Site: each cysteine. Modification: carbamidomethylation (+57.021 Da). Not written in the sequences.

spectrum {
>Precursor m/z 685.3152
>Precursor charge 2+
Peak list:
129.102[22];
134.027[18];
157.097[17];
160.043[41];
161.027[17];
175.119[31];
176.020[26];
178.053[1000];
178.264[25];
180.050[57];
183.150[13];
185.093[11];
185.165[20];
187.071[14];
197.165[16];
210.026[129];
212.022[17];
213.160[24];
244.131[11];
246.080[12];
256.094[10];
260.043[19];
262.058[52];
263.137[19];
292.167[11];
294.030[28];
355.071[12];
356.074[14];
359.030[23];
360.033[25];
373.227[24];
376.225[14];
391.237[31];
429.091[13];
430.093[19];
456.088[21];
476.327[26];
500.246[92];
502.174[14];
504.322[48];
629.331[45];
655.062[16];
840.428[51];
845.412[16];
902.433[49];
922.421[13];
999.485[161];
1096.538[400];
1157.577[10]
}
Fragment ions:
m/z 175.119: y1
m/z 629.331: y5
m/z 845.412: y7
m/z 902.433: y8
m/z 999.485: y9
m/z 500.246: y9²⁺
m/z 1096.538: y10
m/z 187.071: b2
m/z 256.094: b3-H2O
Likeliest peptide: DASPPGSEPEIDR (prob. 99%)
PTMs: none
Formula: C56H88N16O24
Calculated monoisotopic mass: 1368.6157 Da
Cleavages seen: 7 of 12
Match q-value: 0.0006
Neutral mass: 1368.616 Da

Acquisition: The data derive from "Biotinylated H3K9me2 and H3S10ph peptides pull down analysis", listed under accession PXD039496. The sample originates from Mus musculus. Biotinylated peptides bound to streptavidin magnetic beads, incubated with RIPA cell lysate, washed, on-bead trypsin digestion. The sample: strain: EGFP-SSC cell line; material: spermatogonial stem cell lysate; treatment: H3S10ph peptide bait; time: 48 h differentiation co-culture; extract: biotin-streptavidin peptide pull-down, on-bead digest. Proteins were cut into peptides with trypsin. Which instrument? Orbitrap Fusion Lumos. Where isotope peaks gave a fragment's charge, it was converted to its singly charged m/z.